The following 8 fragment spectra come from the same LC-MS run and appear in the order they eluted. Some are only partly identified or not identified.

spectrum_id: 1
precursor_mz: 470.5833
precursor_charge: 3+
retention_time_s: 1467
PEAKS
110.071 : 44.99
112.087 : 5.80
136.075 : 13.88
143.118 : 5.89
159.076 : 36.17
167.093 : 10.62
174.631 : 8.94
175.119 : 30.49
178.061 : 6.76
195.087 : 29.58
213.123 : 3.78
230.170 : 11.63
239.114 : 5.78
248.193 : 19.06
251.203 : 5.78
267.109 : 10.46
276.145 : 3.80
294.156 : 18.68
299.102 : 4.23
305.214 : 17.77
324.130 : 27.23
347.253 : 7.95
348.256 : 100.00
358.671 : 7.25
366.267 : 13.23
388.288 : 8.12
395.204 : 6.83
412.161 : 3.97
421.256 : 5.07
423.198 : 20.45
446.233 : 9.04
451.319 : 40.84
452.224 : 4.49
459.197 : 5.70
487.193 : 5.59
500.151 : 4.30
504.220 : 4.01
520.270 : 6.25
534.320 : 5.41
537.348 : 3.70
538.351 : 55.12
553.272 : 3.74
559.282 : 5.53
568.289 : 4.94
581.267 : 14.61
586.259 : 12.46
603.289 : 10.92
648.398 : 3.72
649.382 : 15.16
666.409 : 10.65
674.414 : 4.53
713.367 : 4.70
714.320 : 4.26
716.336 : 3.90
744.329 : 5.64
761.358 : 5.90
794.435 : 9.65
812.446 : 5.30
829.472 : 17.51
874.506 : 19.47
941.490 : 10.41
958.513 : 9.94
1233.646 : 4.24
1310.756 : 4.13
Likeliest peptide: SAVGHEYQSK[+304.2071] (prob. 0.99)
Share of listed intensity explained: 48%
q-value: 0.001
Order not fixed by the main ion series: S1-A2, V3-H5
Ion assignments:
| m/z | ion |
|---|---|
| 451.319 | y1 +K[+304.2071] |
| 538.351 | y2 +S |
| 666.409 | y3 +Q |
| 829.472 | y4 +Y |
| 958.513 | y5 +E |
| 159.076 | b2 +SA |
| 452.224 | b5 +VGH |
| 581.267 | b6 +E |
| 744.329 | b7 +Y |
| 648.398 | y3-H2O |
| 649.382 | y3-NH3 |
| 812.446 | y4-NH3 |
| 941.490 | y5-NH3 |
| 568.289 | y7-NH3^2 |
| 1233.646 | y8-H2O |
| 553.272 | a6 |
| 716.336 | a7 |
| 294.156 | int(VGH) |
| 324.130 | int(GHE) |
| 423.198 | int(VGHE) |
| 487.193 | int(GHEY) |
| 110.071 | imm. H |
| 136.075 | imm. Y |
| 305.214 | intact tag |

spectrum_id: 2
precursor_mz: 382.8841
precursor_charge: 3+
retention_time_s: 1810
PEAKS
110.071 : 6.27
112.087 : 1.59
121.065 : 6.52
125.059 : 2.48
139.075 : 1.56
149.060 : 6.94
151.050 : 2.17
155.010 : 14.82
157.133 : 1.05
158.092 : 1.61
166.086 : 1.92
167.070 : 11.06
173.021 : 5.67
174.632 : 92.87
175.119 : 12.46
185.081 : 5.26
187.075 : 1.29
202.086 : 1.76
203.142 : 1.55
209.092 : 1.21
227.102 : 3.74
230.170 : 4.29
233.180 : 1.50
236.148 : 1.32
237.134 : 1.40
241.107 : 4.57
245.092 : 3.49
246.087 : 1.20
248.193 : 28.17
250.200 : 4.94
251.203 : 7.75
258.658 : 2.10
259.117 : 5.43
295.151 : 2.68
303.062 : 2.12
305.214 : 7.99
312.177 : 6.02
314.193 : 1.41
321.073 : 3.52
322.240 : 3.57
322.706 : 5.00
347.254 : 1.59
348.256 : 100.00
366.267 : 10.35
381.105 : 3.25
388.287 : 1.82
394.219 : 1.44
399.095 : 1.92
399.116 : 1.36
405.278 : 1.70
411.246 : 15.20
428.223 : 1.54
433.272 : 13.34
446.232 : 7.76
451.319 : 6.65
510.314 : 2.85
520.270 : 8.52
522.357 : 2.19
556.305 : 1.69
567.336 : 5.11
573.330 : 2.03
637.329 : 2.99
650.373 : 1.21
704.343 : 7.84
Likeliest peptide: [+304.2071]-QM[+15.9949]GVVHR (prob. 0.90)
Share of listed intensity explained: 17%
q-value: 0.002
Order not fixed by the main ion series: none
Ion assignments:
| m/z | ion |
|---|---|
| 175.119 | y1 +R |
| 312.177 | y2 +H |
| 411.246 | y3 +V |
| 510.314 | y4 +V |
| 567.336 | y5 +G |
| 433.272 | b1 +[+304.2071]-Q |
| 637.329 | b3 +M[+15.9949]G |
| 158.092 | y1-NH3 |
| 295.151 | y2-NH3 |
| 394.219 | y3-NH3 |
| 650.373 | y6-CH4SO |
| 573.330 | b3-CH4SO |
| 405.278 | a1 |
| 110.071 | imm. H |
| 112.087 | imm. R-NH3 |
| 305.214 | intact tag |

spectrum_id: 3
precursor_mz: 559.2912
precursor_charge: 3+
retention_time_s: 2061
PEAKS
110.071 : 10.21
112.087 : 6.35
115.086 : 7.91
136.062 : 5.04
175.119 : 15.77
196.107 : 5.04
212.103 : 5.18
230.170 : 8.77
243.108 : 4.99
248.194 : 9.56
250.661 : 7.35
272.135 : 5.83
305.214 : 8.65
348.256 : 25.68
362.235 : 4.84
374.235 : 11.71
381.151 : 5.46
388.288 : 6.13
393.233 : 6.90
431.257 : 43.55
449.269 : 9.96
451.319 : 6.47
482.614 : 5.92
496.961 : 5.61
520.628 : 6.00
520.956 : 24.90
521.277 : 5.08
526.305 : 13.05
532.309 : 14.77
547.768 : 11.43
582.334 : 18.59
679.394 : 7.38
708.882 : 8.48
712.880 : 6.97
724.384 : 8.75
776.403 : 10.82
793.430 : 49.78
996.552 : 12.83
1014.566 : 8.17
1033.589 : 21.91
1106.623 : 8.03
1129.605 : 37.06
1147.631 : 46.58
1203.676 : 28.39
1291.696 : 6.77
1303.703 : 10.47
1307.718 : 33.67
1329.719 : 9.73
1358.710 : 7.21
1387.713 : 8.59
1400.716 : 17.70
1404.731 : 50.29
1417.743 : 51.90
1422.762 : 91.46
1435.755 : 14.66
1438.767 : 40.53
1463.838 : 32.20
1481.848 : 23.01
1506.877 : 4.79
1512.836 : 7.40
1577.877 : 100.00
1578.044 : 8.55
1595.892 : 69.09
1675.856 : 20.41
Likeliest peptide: [+304.2071]-GS[+79.9663]PTRPNPPVRN (prob. 0.75) / [+304.2071]-GSPT[+79.9663]RPNPPVRN (prob. 0.05)
Ion assignments for the first candidate:
| m/z | ion |
|---|---|
| 582.334 | y5 |
| 793.430 | y7 +PN |
| 1147.631 | y10 +PTR |
| 362.235 | b1 +[+304.2071]-G |
| 547.768 | b7^2 |
| 1387.713 | b10 +PPV |
| 272.135 | y2-NH3 |
| 776.403 | y7-NH3 |
| 431.257 | b2-H3PO4 |
| 393.233 | b5-H3PO4^2 |
| 996.552 | b7-H3PO4 |
| 1675.856 | p |
| 112.087 | imm. R-NH3 |
| 305.214 | intact tag |

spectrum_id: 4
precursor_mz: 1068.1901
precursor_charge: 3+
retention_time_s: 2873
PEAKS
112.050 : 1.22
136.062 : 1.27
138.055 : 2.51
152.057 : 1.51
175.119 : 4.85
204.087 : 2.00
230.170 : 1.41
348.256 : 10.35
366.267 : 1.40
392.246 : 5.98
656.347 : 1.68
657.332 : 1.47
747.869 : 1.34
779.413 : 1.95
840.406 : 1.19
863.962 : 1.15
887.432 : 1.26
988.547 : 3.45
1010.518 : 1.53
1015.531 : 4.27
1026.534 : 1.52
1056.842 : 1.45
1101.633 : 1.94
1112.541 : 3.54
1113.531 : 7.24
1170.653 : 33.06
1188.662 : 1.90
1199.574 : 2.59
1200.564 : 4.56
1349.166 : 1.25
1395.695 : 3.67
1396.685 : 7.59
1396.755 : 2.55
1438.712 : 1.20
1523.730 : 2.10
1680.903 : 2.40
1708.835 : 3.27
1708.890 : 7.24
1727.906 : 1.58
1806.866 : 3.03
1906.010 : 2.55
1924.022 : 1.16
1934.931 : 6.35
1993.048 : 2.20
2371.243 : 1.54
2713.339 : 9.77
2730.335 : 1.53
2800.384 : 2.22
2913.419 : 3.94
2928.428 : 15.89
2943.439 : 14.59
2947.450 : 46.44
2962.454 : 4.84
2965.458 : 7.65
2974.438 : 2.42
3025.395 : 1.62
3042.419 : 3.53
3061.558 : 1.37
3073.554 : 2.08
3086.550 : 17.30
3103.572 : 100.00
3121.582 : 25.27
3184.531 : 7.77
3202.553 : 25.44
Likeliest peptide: [+304.2071]-SPSQQRLS[+79.9663]PQ[+0.9840]GQQPVSPQSGSPQQQR (prob. 0.90)
Share of listed intensity explained: 26%
Species: Rattus norvegicus
Order not fixed by the main ion series: P2-R6, P9-Q10, G11-Q12, P14-V15, P17-Q18, S19-S21, P22-Q25
Ion assignments:
| m/z | ion |
|---|---|
| 175.119 | y1 +R |
| 656.347 | y5 |
| 887.432 | y8 +SGS |
| 1112.541 | y10 +PQ |
| 1199.574 | y11 +S |
| 1395.695 | y13 +PV |
| 1708.835 | y16 +GQQ |
| 1934.931 | y18 +PQ[+0.9840] |
| 392.246 | b1 +[+304.2071]-S |
| 988.547 | b6 |
| 1101.633 | b7 +L |
| 747.869 | b10^2 +S[+79.9663]PQ[+0.9840] |
| 840.406 | b12^2 +GQ |
| 2713.339 | y25-H3PO4 |
| 1170.653 | b8-H3PO4 |
| 1396.755 | b10-H3PO4 |
| 1906.010 | b15-H3PO4 |
| 1993.048 | b16-H3PO4 |
| 3202.553 | p |

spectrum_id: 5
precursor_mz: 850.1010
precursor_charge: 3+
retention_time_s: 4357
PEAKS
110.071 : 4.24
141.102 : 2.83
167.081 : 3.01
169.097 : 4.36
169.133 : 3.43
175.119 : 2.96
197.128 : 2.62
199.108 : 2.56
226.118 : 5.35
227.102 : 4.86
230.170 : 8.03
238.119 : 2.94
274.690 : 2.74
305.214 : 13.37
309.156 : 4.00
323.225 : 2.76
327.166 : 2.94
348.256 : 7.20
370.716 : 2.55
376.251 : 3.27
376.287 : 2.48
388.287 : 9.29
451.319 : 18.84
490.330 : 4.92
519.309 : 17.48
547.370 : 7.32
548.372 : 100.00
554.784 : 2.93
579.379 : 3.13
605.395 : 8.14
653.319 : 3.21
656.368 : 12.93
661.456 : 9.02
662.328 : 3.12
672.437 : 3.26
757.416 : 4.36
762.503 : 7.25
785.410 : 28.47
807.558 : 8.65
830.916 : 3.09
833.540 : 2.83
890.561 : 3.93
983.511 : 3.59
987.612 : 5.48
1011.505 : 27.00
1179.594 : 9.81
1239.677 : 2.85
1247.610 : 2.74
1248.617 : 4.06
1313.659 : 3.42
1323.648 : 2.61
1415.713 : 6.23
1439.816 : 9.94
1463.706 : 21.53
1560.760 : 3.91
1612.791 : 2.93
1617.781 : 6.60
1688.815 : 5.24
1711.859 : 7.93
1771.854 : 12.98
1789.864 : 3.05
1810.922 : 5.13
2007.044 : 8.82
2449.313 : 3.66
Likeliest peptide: unidentified

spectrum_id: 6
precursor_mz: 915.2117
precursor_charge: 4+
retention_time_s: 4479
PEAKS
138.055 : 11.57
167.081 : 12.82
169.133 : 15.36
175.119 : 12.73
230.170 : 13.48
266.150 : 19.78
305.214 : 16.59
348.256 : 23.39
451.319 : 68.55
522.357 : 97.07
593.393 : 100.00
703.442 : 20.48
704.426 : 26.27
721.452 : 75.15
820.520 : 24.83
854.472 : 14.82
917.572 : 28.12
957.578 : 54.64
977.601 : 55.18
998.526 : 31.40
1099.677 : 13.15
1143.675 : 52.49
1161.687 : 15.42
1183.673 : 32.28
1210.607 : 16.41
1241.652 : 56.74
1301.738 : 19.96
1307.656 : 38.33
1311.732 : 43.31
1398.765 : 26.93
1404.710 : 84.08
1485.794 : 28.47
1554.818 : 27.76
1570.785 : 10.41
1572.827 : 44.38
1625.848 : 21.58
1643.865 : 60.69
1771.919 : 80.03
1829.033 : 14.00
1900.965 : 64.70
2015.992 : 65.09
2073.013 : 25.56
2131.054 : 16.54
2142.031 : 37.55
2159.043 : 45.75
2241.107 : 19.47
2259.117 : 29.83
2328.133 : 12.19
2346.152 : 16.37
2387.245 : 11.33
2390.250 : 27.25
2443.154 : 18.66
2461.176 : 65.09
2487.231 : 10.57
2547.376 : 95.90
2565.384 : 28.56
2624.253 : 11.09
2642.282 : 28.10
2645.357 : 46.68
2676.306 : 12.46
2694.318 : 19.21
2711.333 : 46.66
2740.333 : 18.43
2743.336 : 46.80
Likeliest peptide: [+304.2071]-ARPSQLPEQSSSAQQNGSVSDIS[+79.9663]PVQAAK[+304.2071] as its M+2 isotope (prob. 0.75) / [+304.2071]-ARPSQLPEQSSSAQQN[+0.9840]GS[+79.9663]VSDISPVQAAK[+304.2071] as its M+1 isotope (prob. 0.10)
Ion assignments for the first candidate:
| m/z | ion |
|---|---|
| 451.319 | y1 +K[+304.2071] |
| 522.357 | y2 +A |
| 593.393 | y3 +A |
| 721.452 | y4 +Q |
| 820.520 | y5 +V |
| 917.572 | y6 +P |
| 957.578 | b6 |
| 1183.673 | b8 +PE |
| 1311.732 | b9 +Q |
| 1398.765 | b10 +S |
| 1485.794 | b11 +S |
| 1572.827 | b12 +S |
| 1643.865 | b13 +A |
| 1771.919 | b14 +Q |
| 703.442 | y4-H2O |
| 704.426 | y4-NH3 |
| 1099.677 | y8-H3PO4 |
| 1301.738 | y10-H3PO4 |
| 1554.818 | b12-H2O |
| 1625.848 | b13-H2O |
| 348.256 | a1 |
| 305.214 | intact tag |

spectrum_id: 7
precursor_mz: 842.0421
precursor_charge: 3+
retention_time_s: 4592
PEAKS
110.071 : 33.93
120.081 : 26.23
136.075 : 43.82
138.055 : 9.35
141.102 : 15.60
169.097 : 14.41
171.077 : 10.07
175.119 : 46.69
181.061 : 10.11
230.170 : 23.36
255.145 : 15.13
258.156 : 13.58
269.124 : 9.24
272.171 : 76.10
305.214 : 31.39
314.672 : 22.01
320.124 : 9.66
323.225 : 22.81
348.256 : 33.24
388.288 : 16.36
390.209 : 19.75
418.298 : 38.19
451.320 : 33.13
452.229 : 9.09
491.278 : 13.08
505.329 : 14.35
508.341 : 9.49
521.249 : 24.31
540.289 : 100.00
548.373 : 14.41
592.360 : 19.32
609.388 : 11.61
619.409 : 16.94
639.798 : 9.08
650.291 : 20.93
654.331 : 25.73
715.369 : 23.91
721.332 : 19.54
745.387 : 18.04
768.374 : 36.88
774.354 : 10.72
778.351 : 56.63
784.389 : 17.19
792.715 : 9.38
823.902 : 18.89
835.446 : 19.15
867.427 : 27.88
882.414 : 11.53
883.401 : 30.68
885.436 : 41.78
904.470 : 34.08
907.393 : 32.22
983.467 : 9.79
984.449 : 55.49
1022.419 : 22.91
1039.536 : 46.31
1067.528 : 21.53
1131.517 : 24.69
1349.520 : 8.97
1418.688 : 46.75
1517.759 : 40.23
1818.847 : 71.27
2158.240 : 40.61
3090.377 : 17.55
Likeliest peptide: [+304.2071]-LSSQDS[+79.9663]YNNFTN[+0.9840]NNPGNPR (prob. 0.90)
Share of listed intensity explained: 40%
Order not fixed by the main ion series: Q4-D5, S6-N9, P15-N17
Ion assignments:
| m/z | ion |
|---|---|
| 175.119 | y1 +R |
| 272.171 | y2 +P |
| 540.289 | y5 +PGN |
| 654.331 | y6 +N |
| 768.374 | y7 +N |
| 883.401 | y8 +N[+0.9840] |
| 984.449 | y9 +T |
| 1131.517 | y10 +F |
| 418.298 | b1 +[+304.2071]-L |
| 505.329 | b2 +S |
| 592.360 | b3 +S |
| 835.446 | b5 +QD |
| 255.145 | y2-NH3 |
| 904.470 | b6-H3PO4 |
| 1067.528 | b7-H3PO4 |
| 269.124 | int(NPG) |
| 120.081 | imm. F |
| 136.075 | imm. Y |
| 305.214 | intact tag |

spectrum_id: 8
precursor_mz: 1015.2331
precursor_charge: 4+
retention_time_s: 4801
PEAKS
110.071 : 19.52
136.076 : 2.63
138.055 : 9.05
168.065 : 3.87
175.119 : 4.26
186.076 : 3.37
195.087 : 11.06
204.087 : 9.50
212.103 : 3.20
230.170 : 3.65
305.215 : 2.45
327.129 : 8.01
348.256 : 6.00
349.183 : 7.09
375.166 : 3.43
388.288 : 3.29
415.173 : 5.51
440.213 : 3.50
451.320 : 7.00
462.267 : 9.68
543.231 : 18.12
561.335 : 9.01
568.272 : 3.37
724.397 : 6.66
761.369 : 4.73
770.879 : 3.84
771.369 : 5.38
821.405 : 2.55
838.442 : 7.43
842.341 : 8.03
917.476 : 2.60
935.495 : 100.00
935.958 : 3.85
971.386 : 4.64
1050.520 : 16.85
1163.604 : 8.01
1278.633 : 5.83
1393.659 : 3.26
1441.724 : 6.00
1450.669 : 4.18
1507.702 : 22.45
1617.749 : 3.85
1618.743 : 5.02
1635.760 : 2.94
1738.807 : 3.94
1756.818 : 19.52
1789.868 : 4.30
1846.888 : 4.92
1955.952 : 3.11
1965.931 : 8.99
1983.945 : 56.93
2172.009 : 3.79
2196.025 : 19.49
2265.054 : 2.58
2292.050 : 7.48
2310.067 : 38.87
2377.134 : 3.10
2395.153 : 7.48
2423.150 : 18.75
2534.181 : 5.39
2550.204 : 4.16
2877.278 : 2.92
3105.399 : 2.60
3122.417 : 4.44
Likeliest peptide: HGGYQPSDEHK[+304.2071]TDLNPDNLQGGDDLDPNYVLSSR (prob. 0.99)
Share of listed intensity explained: 85%
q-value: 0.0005
Species: Rattus norvegicus
Order not fixed by the main ion series: H1-G2, G3-Y4, P6-D8, H10-K11, L14-N15, P16-D17
Ion assignments:
| m/z | ion |
|---|---|
| 175.119 | y1 +R |
| 349.183 | y3 +SS |
| 462.267 | y4 +L |
| 561.335 | y5 +V |
| 724.397 | y6 +Y |
| 838.442 | y7 +N |
| 935.495 | y8 +P |
| 1050.520 | y9 +D |
| 1163.604 | y10 +L |
| 1278.633 | y11 +D |
| 1393.659 | y12 +D |
| 1450.669 | y13 +G |
| 1507.702 | y14 +G |
| 1635.760 | y15 +Q |
| 195.087 | b2 +HG |
| 415.173 | b4 +GY |
| 543.231 | b5 +Q |
| 842.341 | b8 +PSD |
| 971.386 | b9 +E |
| 770.879 | b11^2 +HK[+304.2071] |
| 821.405 | b12^2 +T |
| 1756.818 | b13 +D |
| 1983.945 | b15 +LN |
| 2196.025 | b17 +PD |
| 2310.067 | b18 +N |
| 2423.150 | b19 +L |
| 917.476 | y8-H2O |
| 1617.749 | y15-H2O |
| 1618.743 | y15-NH3 |
| 1738.807 | b13-H2O |
| 1965.931 | b15-H2O |
| 2292.050 | b18-H2O |
| 2534.181 | b20-NH3 |
| 2877.278 | b24-H2O |
| 3105.399 | b26-H2O |
| 1955.952 | a15 |
| 2395.153 | a19 |
| 212.103 | int(NP) |
| 327.129 | int(NPD) |
| 375.166 | int(PNY) |
| 440.213 | int(DLNP) |
| 568.272 | int(PDNLQ) |
| 110.071 | imm. H |
| 136.076 | imm. Y |
| 305.215 | intact tag |

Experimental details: The biological material was derived from Rattus norvegicus. Protease: trypsin. Spectra were acquired on Q Exactive HF.